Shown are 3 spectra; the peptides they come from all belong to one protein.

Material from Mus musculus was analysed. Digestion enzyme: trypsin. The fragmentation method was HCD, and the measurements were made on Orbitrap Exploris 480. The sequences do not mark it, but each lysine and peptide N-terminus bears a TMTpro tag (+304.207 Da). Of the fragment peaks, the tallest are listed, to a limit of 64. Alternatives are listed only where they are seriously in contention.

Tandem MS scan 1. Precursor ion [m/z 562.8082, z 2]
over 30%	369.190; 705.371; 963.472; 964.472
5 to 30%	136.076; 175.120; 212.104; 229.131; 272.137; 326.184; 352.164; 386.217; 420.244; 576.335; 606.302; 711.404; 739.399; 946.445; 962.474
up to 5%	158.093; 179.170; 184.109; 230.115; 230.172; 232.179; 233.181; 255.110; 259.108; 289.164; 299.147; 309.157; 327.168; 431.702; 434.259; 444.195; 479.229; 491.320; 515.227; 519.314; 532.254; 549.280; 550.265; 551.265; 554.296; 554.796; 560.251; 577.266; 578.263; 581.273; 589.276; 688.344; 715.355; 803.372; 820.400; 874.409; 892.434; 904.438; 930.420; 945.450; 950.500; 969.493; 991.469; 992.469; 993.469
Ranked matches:
  DVGYPNR - 99%
Peaks accounted for: 705.371 = y6; 369.190 = y3-NH3; 175.120 = y1; 739.399 = b4; 576.335 = b3; 711.404 = a4; 420.244 = b1; 386.217 = y3; 136.076 = Imm-Y; 272.137 = y2-NH3; 606.302 = y5; 212.104 = int(PN); 688.344 = y6-NH3; 158.093 = y1-NH3; 532.254 = y4-NH3; 549.280 = y4; 519.314 = b2; 950.500 = b6; 184.109 = int(PN-CO); 589.276 = y5-NH3; 554.796 = p-NH3++ iso1; 554.296 = p-NH3++; 289.164 = y2; 491.320 = a2

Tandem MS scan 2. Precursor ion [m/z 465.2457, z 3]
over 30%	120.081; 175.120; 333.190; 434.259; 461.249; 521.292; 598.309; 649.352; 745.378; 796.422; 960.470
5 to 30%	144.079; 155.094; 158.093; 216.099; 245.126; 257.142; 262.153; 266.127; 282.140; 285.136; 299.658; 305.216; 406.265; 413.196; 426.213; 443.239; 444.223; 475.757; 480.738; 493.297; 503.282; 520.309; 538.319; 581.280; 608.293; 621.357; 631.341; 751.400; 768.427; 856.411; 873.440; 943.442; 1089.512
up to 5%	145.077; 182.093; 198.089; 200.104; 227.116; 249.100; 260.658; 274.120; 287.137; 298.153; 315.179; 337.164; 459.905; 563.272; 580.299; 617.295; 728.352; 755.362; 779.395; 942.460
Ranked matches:
  ESQFHQASR - 99%
Peaks accounted for: 461.249 = y4; 120.081 = Imm-F; 598.309 = y5; 649.352 = b3; 333.190 = y3; 745.378 = y6; 175.120 = y1; 434.259 = b1; 521.292 = b2; 796.422 = b4; 960.470 = y8; 299.658 = y5++; 621.357 = a3; 768.427 = a4; 443.239 = y4-H2O; 444.223 = y4-NH3; 266.127 = int(HQ); 245.126 = y2-NH3; 503.282 = b2-H2O; 262.153 = y2; 631.341 = b3-H2O; 285.136 = int(FH); 873.440 = y7; 581.280 = y5-NH3; 158.093 = y1-NH3; 480.738 = y8++; 257.142 = int(FH-CO); 856.411 = y7-NH3; 943.442 = y8-NH3; 216.099 = int(SQ); 413.196 = int(QFH); 493.297 = a2; 406.265 = a1; 305.216 = cleaved tag; 200.104 = int(QA); 728.352 = y6-NH3; 287.137 = int(QAS); 580.299 = y5-H2O; 337.164 = int(HQA); 198.089 = int(SQ-H2O); 942.460 = y8-H2O; 779.395 = b4-NH3; 315.179 = y3-H2O

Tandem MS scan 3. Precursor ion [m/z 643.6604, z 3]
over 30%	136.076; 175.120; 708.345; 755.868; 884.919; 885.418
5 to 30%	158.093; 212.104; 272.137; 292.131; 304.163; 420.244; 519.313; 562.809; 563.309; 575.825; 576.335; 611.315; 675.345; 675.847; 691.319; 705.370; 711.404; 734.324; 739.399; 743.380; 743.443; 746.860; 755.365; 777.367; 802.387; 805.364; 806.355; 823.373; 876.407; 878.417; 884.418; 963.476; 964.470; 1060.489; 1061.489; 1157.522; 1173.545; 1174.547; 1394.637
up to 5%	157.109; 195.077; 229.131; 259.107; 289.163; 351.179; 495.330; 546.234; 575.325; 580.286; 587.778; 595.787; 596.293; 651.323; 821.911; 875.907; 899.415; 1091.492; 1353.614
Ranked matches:
  DVGYPNRDGAYQNR - 99%
Peaks accounted for: 708.345 = y6; 136.076 = Imm-Y; 175.120 = y1; 576.335 = b3; 420.244 = b1; 739.399 = b4; 611.315 = b8++; 1174.547 = y10-NH3 iso1; 823.373 = y7; 272.137 = y2-NH3; 1173.545 = y10-NH3; 755.365 = y13++; 711.404 = a4; 158.093 = y1-NH3; 805.364 = y7-H2O; 691.319 = y6-NH3; 675.847 = b10++ iso1; 212.104 = int(PN); 675.345 = b10++; 292.131 = int(YQ); 746.860 = y13-NH3++; 519.313 = b2; 596.293 = y10++ iso1; 580.286 = y4; 157.109 = y1-H2O; 289.163 = y2; 595.787 = y10++; 651.323 = y5

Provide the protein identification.
IQ motif and SEC7 domain-containing protein 2 (Iqsec2, Q5DU25).

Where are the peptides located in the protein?
ESQFHQASR (104-112), DVGYPNR (113-119), DVGYPNRDGAYQNR (113-126).

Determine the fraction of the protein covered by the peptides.
Together they cover 23 out of 1478 residues (2%).